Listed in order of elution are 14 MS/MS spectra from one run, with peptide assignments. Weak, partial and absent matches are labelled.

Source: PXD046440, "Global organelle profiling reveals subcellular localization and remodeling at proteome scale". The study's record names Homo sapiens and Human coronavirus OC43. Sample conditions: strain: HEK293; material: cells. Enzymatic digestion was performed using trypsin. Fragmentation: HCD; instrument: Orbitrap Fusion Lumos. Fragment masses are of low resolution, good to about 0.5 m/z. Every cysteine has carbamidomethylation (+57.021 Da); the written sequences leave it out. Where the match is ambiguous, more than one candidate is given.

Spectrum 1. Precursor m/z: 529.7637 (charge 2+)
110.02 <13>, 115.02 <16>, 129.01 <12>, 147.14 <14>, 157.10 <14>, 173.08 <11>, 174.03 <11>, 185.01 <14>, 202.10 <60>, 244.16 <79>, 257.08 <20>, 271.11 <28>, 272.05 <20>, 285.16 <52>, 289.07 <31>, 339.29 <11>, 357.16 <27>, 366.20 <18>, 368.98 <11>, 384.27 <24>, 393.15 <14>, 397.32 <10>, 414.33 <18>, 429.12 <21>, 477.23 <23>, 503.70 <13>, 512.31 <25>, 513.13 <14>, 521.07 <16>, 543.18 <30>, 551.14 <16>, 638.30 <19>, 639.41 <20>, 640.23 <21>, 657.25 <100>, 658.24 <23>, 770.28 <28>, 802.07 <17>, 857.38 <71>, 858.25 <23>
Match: SNSLNNGQPK (99%)
Precursor mass error: -2.3 ppm
Bonds covered: 6 of 9
Observed mass: 1057.513 Da
Labelled peaks: 129.01 [y1-H2O+] | 147.14 [y1+] | 185.01 [b2-NH3+] | 202.10 [b2+] | 244.16 [y2+] | 271.11 [b3-H2O+] | 289.07 [b3+] | 429.12 [y4+ or y8++] | 543.18 [y5+] | 640.23 [y6-NH3+] | 657.25 [y6+] | 658.24 [y6+ isotope] | 770.28 [y7+] | 857.38 [y8+] | 858.25 [y8+ isotope]

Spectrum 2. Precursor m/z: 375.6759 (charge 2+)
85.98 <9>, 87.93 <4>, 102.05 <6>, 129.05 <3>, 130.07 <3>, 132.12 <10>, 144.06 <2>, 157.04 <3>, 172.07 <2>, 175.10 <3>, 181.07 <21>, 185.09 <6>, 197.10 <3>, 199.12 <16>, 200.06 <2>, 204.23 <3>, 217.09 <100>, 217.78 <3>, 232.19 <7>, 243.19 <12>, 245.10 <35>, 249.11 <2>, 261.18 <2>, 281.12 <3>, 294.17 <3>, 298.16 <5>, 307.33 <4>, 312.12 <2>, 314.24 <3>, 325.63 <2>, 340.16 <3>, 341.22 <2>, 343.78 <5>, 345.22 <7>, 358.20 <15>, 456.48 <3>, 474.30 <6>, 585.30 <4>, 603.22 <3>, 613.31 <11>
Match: TEGGVCK (90%)
Precursor mass error: -0.7 ppm
Bonds covered: 2 of 6
Observed mass: 749.337 Da
Labelled peaks: 129.05 [y1-H2O+] | 307.33 [y2+] | 345.22 [b4+]

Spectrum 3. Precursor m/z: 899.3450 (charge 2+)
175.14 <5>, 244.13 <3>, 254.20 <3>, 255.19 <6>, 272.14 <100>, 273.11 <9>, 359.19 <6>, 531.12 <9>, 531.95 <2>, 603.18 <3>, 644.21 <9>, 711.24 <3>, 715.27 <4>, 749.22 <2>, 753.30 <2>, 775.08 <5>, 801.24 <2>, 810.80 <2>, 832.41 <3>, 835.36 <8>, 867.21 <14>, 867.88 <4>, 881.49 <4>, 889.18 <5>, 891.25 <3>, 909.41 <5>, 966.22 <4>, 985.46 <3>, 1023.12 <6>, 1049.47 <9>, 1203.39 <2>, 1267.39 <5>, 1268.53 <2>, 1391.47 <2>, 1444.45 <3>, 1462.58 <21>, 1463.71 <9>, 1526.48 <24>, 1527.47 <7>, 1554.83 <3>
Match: KDDGDSMCGGPGM[Oxidation]SDPR (99%)
Precursor mass error: -0.5 ppm
Bonds covered: 10 of 16
Observed mass: 1796.675 Da
Labelled peaks: 175.14 [y1+] | 244.13 [b2+] | 254.20 [y2-H2O+] | 255.19 [y2-NH3+] | 272.14 [y2+] | 359.19 [b3+] | 531.12 [b5+] | 531.95 [b5+ isotope] | 603.18 [y5-H2O+] | 711.24 [y14-H2O++] | 749.22 [b7+] | 775.08 [y7+] | 832.41 [y8+] | 835.36 [y16++] | 889.18 [y9+] | 891.25 [b8-H2O+] | 909.41 [b8+] | 966.22 [b9+] | 1023.12 [b10+] | 1049.47 [y10+] | 1267.39 [y12+] | 1268.53 [y12+ isotope] | 1526.48 [b15+] | 1527.47 [b15+ isotope]

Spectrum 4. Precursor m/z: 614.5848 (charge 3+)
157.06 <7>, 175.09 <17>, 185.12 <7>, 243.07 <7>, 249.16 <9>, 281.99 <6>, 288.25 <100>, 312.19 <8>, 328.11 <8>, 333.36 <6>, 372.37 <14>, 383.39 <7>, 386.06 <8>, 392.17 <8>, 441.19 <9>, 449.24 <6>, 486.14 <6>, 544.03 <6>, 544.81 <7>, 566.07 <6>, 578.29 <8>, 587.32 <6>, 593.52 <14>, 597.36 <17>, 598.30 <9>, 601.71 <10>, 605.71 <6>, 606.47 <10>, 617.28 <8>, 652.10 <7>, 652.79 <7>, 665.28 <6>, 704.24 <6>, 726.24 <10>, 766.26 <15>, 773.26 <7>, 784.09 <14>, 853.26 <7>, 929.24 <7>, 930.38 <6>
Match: M[Oxidation]EDFTDSAYTSHEHR (99%)
Precursor mass error: +0.2 ppm
Bonds covered: 8 of 14
Observed mass: 1840.733 Da
Labelled peaks: 175.09 [y1+] | 249.16 [a2+] | 312.19 [y2+] | 392.17 [b3+] | 441.19 [y3+] | 578.29 [y4+] | 601.71 [y10++] | 652.79 [y11++] | 665.28 [y5+] | 726.24 [y12++] | 766.26 [y6+ or b13++]

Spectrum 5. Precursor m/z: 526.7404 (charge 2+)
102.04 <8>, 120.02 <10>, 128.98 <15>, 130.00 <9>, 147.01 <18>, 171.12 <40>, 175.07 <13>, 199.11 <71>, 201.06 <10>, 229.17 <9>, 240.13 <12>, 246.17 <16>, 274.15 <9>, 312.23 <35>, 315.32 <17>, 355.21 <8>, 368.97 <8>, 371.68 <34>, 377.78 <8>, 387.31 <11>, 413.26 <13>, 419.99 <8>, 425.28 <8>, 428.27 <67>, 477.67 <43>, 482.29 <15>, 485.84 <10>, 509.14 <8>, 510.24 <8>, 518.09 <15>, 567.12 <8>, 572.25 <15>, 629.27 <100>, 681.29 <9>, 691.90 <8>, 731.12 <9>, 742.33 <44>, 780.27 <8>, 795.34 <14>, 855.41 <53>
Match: EQDLM[Oxidation]CIK (60%) / something else (40%)
Observed mass: 1051.466 Da
Labelled peaks: 102.04 [a1+] | 128.98 [y1-H2O+] | 147.01 [y1+] | 240.13 [b2-H2O+] | 355.21 [b3-H2O+] | 419.99 [y3+] | 567.12 [y4+] | 795.34 [y6+]

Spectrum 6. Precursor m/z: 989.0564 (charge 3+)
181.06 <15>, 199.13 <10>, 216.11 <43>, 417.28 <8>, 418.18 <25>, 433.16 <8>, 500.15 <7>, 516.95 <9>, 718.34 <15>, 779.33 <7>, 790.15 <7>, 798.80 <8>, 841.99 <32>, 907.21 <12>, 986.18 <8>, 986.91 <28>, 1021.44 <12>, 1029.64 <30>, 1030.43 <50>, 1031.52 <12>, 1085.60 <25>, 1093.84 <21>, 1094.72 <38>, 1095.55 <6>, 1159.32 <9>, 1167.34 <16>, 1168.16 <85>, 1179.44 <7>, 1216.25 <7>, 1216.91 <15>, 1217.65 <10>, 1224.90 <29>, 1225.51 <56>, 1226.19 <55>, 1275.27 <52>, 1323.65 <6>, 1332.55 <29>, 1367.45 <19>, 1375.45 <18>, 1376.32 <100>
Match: SQSDVDFQSCESCSNSDRAENENGSR (90%)
Precursor mass error: -0.3 ppm
Bonds covered: 12 of 25
Observed mass: 2964.147 Da
Labelled peaks: 199.13 [b2-NH3+] | 216.11 [b2+] | 418.18 [b4+] | 433.16 [y4+] | 500.15 [b5-NH3+] | 516.95 [y9++] | 718.34 [y13++] | 779.33 [b7+] | 790.15 [y14-NH3++] | 798.80 [y14++] | 841.99 [y15++] | 907.21 [b8+] | 986.18 [y17++] | 1093.84 [y19++] | 1167.34 [y20++] | 1217.65 [y11-NH3+] | 1224.90 [y21++] | 1375.45 [y24++]

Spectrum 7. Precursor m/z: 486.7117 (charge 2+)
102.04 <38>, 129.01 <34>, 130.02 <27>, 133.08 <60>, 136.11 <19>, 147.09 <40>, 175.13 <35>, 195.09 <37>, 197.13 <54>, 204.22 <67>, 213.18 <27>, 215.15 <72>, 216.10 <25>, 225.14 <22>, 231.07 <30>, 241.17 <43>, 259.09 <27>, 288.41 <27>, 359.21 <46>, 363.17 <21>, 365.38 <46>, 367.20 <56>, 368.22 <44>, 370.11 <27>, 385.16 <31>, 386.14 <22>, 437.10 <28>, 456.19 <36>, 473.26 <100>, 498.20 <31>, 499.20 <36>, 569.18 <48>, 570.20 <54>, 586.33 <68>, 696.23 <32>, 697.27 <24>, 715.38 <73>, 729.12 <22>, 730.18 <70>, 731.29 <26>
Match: EM[Oxidation]CEFLK (90%)
Precursor mass error: -0.4 ppm
Bonds covered: 3 of 6
Observed mass: 971.409 Da
Labelled peaks: 102.04 [a1+] | 129.01 [y1-H2O+] | 147.09 [y1+] | 259.09 [b2-H2O+] | 437.10 [b3+] | 696.23 [y5+]

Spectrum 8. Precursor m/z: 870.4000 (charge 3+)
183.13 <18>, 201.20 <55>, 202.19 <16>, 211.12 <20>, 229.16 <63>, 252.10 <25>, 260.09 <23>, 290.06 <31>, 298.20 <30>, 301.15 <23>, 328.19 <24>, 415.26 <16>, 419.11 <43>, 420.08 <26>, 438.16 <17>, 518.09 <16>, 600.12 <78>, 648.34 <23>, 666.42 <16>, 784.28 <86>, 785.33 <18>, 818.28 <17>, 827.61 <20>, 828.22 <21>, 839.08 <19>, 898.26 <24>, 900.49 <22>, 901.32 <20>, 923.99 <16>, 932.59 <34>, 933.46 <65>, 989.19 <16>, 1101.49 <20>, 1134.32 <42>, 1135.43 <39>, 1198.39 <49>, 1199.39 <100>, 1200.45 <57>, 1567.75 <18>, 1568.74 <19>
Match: EVVCEEPLSPATVPGM[Oxidation]HTEDNPGK (90%)
Precursor mass error: -0.1 ppm
Bonds covered: 8 of 23
Observed mass: 2608.178 Da
Labelled peaks: 201.20 [a2+] | 211.12 [b2-H2O+] | 229.16 [b2+] | 301.15 [y3+] | 328.19 [b3+] | 415.26 [y4+] | 784.28 [y15++] | 827.61 [y16++ or y23+++] | 932.59 [y18++] | 1101.49 [y10+] | 1198.39 [y11+]

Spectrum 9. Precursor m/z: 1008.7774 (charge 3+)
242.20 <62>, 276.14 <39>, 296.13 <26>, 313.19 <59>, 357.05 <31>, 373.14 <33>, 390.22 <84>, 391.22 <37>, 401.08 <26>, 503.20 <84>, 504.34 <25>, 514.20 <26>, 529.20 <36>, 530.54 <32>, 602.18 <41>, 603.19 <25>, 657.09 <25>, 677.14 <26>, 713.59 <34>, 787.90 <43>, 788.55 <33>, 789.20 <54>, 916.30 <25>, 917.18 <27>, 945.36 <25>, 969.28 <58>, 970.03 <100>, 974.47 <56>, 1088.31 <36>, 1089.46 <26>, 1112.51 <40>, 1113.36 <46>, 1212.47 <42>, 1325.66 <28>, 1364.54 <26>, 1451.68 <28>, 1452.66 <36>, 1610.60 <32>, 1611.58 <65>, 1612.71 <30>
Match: QLAPGM[Oxidation]VQQMQSVCSDCNGEGEVINEK (90%) / QLAPGMVQQM[Oxidation]QSVCSDCNGEGEVINEK (5%)
Precursor mass error: +0.4 ppm
Bonds covered: 13 of 26
Observed mass: 3023.310 Da
Labelled peaks (top candidate): 242.20 [b2+] | 276.14 [y2+] | 296.13 [b3-NH3+] | 313.19 [b3+] | 390.22 [y3+] | 503.20 [y4+] | 504.34 [y4+ isotope] | 602.18 [y5+] | 713.59 [b7+] | 787.90 [b14++] | 788.55 [y7+] | 917.18 [y8+] | 969.28 [b17++ or b9+] | 974.47 [y9+] | 1088.31 [y10+] | 1089.46 [y10+ isotope] | 1212.47 [b22++] | 1610.60 [y14+]

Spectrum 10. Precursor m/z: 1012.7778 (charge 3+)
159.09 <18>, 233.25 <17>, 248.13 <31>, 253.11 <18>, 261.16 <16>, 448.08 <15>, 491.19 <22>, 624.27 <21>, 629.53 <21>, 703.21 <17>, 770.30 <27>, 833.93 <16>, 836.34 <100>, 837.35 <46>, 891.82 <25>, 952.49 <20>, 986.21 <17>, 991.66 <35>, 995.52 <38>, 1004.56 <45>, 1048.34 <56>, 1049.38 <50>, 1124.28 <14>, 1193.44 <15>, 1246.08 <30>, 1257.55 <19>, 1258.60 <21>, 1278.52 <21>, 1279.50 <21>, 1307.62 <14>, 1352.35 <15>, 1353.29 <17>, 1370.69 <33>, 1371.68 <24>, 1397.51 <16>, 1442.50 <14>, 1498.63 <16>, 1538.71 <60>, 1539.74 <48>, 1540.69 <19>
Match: WM[Oxidation]NVGHEEEELKPYTEPDPDFNDTK (90%)
Precursor mass error: -0.5 ppm
Bonds covered: 10 of 24
Observed mass: 3035.312 Da
Labelled peaks: 159.09 [W immonium] | 248.13 [y2+] | 448.08 [b3+] | 491.19 [b8-H2O++] | 624.27 [y5+] | 629.53 [b10++] | 770.30 [y13++] | 833.93 [y14++] | 836.34 [y7+] | 837.35 [y7+ isotope] | 1048.34 [y9+] | 1257.55 [b10+] | 1278.52 [y11+] | 1279.50 [y11+ isotope] | 1352.35 [y23++] | 1370.69 [b11+] | 1371.68 [b11+ isotope] | 1498.63 [b12+] | 1538.71 [y13+] | 1539.74 [y13+ isotope]

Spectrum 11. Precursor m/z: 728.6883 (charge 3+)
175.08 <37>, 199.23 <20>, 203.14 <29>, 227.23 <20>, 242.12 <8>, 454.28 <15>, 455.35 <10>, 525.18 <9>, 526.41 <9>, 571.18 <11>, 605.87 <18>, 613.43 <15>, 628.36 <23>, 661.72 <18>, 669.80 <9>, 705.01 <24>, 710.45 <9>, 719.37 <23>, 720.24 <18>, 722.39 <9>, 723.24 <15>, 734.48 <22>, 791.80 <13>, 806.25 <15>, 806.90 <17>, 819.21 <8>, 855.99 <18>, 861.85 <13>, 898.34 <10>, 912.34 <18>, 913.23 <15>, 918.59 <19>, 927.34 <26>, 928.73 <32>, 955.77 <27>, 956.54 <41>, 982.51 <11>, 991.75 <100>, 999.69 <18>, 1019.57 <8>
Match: AMASLQNERDHLWNELEK (90%)
Precursor mass error: +0.1 ppm
Bonds covered: 6 of 17
Observed mass: 2183.043 Da
Labelled peaks: 175.08 [a2+] | 203.14 [b2+] | 571.18 [y13+++] | 791.80 [y12++] | 855.99 [y13++] | 898.34 [b15++] | 912.34 [y14++] | 991.75 [y16++] | 1019.57 [b17++]

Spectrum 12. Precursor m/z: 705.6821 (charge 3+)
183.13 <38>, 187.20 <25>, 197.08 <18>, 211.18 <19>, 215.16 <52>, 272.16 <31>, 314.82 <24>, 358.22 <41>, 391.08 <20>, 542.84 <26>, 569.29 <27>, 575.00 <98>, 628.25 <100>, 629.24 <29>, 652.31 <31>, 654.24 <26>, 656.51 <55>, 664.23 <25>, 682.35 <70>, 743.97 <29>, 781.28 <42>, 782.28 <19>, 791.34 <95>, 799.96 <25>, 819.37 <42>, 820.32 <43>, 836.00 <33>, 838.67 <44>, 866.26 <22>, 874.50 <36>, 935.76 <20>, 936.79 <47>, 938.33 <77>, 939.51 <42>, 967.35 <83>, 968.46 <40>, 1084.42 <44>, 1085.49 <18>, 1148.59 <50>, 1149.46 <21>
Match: HCALSLVGEPIM[Oxidation]YPEINR (90%)
Precursor mass error: -2.1 ppm
Bonds covered: 7 of 17
Observed mass: 2114.024 Da
Labelled peaks: 314.82 [y5++] | 391.08 [b7++] | 569.29 [b5+] | 575.00 [y9++] | 628.25 [y5+] | 629.24 [y5+ isotope] | 654.24 [a6+ or b12-H2O++] | 664.23 [b6-H2O+] | 682.35 [b6+] | 781.28 [b7+] | 782.28 [b7+ isotope] | 791.34 [y6+] | 820.32 [b8-H2O+] | 938.33 [y7+] | 939.51 [y7+ isotope] | 967.35 [b9+] | 968.46 [b9+ isotope] | 1148.59 [y9+] | 1149.46 [y9+ isotope]

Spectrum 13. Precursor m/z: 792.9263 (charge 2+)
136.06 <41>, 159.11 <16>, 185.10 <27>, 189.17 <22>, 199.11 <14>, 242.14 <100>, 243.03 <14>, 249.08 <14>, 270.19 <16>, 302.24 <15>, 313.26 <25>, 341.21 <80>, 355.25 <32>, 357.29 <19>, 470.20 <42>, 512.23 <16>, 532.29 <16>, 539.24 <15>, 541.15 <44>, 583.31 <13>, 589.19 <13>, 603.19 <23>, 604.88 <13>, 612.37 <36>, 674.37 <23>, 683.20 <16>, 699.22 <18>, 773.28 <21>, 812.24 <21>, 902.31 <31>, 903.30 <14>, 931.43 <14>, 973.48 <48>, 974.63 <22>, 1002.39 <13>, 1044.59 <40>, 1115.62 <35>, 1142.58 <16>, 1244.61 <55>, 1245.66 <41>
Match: RLAEAAEREEALAR (90%)
Precursor mass error: +0.1 ppm
Bonds covered: 5 of 13
Observed mass: 1583.838 Da
Labelled peaks: 242.14 [a2+] | 270.19 [b2+] | 313.26 [a3+] | 341.21 [b3+] | 470.20 [b4+] | 541.15 [b5+] | 612.37 [b6+] | 973.48 [y8+] | 974.63 [y8+ isotope] | 1044.59 [y9+] | 1115.62 [y10+] | 1244.61 [y11+] | 1245.66 [y11+ isotope]

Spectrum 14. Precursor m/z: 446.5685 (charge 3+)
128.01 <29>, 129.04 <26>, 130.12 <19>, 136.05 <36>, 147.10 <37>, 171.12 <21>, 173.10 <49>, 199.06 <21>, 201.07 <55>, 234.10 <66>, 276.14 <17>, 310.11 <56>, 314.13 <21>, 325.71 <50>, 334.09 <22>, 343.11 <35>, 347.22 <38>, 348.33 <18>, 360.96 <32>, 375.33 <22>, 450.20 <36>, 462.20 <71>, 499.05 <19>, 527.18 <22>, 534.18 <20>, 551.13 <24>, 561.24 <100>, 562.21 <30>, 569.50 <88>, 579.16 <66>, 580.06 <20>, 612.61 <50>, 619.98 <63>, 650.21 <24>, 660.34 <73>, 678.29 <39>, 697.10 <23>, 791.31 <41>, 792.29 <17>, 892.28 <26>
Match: SQMLKQM[Oxidation]QLSK (70%) / SQM[Oxidation]LKQMQLSK (15%)
Observed mass: 1336.684 Da
Labelled peaks (top candidate): 147.10 [y1+] | 199.06 [b2-NH3+] | 234.10 [y2+] | 347.22 [y3+]